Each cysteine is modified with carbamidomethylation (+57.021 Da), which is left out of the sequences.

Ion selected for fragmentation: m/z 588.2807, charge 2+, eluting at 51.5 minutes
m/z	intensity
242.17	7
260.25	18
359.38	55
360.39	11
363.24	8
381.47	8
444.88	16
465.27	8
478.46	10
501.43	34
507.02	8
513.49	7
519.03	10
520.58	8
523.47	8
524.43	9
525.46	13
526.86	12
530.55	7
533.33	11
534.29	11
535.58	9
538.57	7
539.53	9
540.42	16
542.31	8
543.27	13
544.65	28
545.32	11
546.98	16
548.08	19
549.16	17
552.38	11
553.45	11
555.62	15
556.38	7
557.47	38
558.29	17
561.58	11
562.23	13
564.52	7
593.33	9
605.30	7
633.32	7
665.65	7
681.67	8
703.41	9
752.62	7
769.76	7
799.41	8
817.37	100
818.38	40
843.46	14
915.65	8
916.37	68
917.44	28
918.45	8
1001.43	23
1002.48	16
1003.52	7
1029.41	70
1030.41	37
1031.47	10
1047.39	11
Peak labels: 359.38 y(3), 1001.43 b(9), 501.43 y(4)-H2O, 817.37 y(7) or b(7), 360.39 y(3) isotope, 1002.48 b(9) isotope
Best hit: ENDQIGCALR (40%)

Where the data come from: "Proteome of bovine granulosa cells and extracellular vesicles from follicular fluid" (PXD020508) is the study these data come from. The sample comes from Bos taurus. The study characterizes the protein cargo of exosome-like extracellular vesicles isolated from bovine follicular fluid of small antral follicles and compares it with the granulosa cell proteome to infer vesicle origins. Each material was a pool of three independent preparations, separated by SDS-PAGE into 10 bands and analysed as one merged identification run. Conditions of this sample: material: granulosa cells; setting: small antral follicles 3-6 mm; extract: SDS-PAGE 10 bands, in-gel trypsin digest. The proteins underwent trypsin digestion. The experiment used LTQ Orbitrap Velos as its mass spectrometer. Fragments were measured at unit resolution, so match them within 0.5 m/z.